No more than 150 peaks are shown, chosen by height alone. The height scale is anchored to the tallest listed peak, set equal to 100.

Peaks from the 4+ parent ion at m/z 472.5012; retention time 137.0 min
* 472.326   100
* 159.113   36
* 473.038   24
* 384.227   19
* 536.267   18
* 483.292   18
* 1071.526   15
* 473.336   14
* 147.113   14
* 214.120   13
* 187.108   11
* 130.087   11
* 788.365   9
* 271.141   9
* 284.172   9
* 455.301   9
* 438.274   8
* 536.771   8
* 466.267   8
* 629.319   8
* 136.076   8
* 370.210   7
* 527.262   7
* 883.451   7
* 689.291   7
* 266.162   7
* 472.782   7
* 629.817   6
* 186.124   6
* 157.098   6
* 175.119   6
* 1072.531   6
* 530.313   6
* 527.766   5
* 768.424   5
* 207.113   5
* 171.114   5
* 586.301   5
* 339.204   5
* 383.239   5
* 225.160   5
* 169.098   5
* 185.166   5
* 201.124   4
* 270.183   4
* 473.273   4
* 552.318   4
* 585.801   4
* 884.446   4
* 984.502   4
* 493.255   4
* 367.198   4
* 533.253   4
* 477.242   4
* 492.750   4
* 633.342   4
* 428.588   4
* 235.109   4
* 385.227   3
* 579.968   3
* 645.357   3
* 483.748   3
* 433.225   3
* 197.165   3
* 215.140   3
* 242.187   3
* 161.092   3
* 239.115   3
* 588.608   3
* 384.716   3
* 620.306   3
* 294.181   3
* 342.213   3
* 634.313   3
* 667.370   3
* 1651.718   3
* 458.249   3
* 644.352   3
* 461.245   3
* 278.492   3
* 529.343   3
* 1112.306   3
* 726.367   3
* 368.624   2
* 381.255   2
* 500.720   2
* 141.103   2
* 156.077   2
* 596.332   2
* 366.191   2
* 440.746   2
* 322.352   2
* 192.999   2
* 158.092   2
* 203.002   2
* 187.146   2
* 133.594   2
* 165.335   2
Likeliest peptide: LGVNVFSVSTDTHFVHK
Certainty: confident
Elemental formula: C86H131N23O25 | Explained intensity: 40% | From protein: Alkyl hydroperoxide reductase C (ahpC, P0A0B5) | Protein positions: 66-82 | Species: Staphylococcus aureus | Observed mass: 1885.976 Da | Stretches of unproven order: L1-G2
Marked peaks:
130.087 y1-NH3
147.113 y1
171.114 b2
242.187 a3
266.162 y2-H2O
270.183 b3
271.141 int GVN
284.172 y2
367.198 b4-NH3
370.210 int GVNV
383.239 y3
384.227 b4
384.716 y6++
385.227 b4 iso1
433.225 y7-H2O++
455.301 a5
466.267 b5-NH3
483.292 b5
483.748 y8-H2O++
492.750 y8++
493.255 y8++ iso1
527.262 y9-H2O++
527.766 y9-H2O++ iso1
530.313 y4
536.267 y9++
536.771 y9++ iso1
585.801 y10++
586.301 y10++ iso1
620.306 y11-H2O++
629.319 y11++
629.817 y11++ iso1
667.370 y5
768.424 y6
883.451 y7
884.446 y7 iso1
984.502 y8
1071.526 y9
1072.531 y9 iso1

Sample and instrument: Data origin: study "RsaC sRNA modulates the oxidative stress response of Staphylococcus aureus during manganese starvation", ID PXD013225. Sample species: Staphylococcus aureus. Cytoplasmic protein extracts from cells grown 6 h, trypsin digestion, label-free spectral count nanoLC-MS/MS (TripleTOF 5600 or Q Exactive), in triplicate. The sample: material: cytoplasmic proteins; method: label-free nanoLC-MS/MS. Protein digestion was performed with trypsin.